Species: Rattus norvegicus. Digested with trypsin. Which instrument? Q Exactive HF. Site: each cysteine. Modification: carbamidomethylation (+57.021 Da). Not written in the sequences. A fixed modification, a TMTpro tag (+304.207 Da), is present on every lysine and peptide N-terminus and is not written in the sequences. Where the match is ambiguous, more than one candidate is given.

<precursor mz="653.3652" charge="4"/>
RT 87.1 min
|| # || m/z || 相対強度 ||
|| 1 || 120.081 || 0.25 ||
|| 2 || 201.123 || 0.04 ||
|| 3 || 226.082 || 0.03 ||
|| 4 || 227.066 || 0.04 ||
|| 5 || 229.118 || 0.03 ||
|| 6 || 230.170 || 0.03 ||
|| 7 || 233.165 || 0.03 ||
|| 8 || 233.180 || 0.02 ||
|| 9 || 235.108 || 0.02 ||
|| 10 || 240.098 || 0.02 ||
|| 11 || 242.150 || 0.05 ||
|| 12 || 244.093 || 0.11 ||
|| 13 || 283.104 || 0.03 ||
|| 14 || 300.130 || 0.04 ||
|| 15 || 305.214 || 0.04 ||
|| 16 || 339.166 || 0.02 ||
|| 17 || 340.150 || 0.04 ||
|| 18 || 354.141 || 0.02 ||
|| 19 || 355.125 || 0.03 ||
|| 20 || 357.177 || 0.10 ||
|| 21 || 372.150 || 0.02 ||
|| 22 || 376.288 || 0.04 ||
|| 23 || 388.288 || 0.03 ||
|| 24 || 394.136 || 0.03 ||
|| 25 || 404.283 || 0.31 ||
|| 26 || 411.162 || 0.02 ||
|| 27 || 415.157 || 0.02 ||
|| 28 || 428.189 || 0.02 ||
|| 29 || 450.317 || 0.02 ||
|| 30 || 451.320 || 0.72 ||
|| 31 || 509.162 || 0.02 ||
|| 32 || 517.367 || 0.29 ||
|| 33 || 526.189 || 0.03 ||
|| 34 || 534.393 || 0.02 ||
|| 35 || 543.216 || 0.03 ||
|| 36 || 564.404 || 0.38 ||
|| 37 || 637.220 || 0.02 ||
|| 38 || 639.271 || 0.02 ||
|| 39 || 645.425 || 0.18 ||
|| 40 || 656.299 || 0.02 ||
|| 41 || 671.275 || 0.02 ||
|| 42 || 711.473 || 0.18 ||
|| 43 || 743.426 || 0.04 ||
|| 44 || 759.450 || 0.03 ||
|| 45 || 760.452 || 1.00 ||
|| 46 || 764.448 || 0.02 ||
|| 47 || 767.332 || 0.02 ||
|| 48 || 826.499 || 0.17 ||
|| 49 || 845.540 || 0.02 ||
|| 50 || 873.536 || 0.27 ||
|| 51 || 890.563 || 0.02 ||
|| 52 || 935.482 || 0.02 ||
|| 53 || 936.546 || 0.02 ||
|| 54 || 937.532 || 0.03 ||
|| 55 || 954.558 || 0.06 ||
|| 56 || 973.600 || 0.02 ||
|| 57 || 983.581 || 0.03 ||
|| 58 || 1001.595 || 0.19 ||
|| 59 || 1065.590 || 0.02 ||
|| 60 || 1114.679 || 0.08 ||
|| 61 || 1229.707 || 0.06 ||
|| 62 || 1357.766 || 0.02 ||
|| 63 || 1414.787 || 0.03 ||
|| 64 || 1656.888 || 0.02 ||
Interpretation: VLQDLQLDQGNQQDFIK
Estimated confidence: very high
Chemical formula: C103[13C]14H190N26[15N]4O36
Calculated monoisotopic mass: 2609.4310 Da
Error: +0.3 ppm
Matched intensity: 87%
Backbone bonds with an ion: 15 of 16
Peak identities: 120.08 [imm F]; 201.12 [internal DL-CO]; 229.12 [internal DL]; 242.15 [internal LQ]; 244.09 [internal QD]; 300.13 [internal QGN]; 305.21 [cleaved tag]; 357.18 [internal LQD]; 372.15 [internal QQD]; 376.29 [a1]; 404.28 [b1]; 415.16 [internal DQGN]; 428.19 [internal QGNQ]; 451.32 [y1]; 517.37 [b2]; 564.40 [y2]; 645.43 [b3]; 711.47 [y3]; 743.43 [b4-NH3]; 760.45 [b4]; 826.50 [y4]; 845.54 [a5]; 873.54 [b5]; 936.55 [y5-H2O]; 937.53 [y5-NH3]; 954.56 [y5]; 973.60 [a6]; 983.58 [b6-H2O]; 1001.60 [b6]; 1065.59 [y6-NH3]; 1114.68 [b7]; 1229.71 [b8]; 1357.77 [b9]; 1414.79 [b10]; 1656.89 [b12]